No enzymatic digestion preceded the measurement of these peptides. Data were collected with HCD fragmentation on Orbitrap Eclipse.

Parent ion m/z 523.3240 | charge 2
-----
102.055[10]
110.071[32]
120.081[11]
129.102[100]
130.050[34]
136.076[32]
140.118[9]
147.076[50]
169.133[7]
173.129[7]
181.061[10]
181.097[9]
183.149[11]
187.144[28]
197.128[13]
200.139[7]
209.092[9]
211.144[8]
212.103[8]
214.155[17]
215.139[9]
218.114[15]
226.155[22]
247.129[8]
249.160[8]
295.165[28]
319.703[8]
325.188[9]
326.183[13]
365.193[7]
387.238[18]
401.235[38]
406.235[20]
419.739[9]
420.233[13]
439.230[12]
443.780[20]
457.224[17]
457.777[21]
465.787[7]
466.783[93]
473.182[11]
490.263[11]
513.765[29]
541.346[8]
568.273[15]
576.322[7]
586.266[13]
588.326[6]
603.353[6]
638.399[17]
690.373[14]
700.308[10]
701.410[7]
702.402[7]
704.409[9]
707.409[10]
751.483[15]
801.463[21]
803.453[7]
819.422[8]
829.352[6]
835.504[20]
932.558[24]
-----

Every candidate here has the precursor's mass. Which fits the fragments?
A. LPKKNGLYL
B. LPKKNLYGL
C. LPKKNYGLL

Candidate A. Matched b and y fragment ions: 10 for A, 6 for B and 8 for C.

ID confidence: firm, 99%
Ion assignments:
m/z 466.78: y8 2+
m/z 136.08: imm Y
m/z 295.17: y2
m/z 932.56: y8
m/z 457.78: b8 2+
m/z 835.50: y7
m/z 638.40: b6
m/z 751.48: b7
m/z 183.15: a2
m/z 707.41: y6
m/z 211.14: b2
m/z 319.70: b6 2+
Probably co-isolated: QLINHLHAV (2+, m/z 522.80): y3 326.18, y5 576.32, y6 690.37, y7 803.45